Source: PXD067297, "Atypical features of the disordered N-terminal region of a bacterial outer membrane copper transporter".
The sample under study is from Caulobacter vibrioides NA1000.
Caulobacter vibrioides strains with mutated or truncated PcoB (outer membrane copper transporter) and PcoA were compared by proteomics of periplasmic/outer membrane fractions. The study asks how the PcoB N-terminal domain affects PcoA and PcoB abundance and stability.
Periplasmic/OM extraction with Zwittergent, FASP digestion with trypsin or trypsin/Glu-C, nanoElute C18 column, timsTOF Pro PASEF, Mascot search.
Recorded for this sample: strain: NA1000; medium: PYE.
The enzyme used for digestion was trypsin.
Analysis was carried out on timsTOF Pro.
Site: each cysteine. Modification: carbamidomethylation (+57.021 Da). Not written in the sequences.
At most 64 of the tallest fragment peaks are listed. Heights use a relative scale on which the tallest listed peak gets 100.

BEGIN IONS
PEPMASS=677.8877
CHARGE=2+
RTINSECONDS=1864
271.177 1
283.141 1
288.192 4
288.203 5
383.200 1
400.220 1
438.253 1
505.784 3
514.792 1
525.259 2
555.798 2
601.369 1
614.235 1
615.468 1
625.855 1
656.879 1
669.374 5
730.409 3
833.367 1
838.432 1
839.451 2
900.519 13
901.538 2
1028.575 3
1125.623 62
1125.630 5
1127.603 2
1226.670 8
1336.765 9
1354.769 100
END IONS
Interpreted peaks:
288.203 → y2 +LR
601.369 → y5 +IAE
730.409 → y6 +E
900.519 → y8 +GL
1028.575 → y9 +Q
514.792 → y9^2
1125.623 → y10 +P
1226.670 → y11 +T
271.177 → y2-NH3
400.220 → y3-NH3
505.784 → y9-H2O^2
669.374 → p-NH3^2
1354.769 → p
283.141 → internal-PQG
Best match: KTPQGLEIAELR [0.70]; else KTPQGLELAELR [0.30]
Mass alone cannot separate the I and L versions.
Measured neutral mass: 1353.761 Da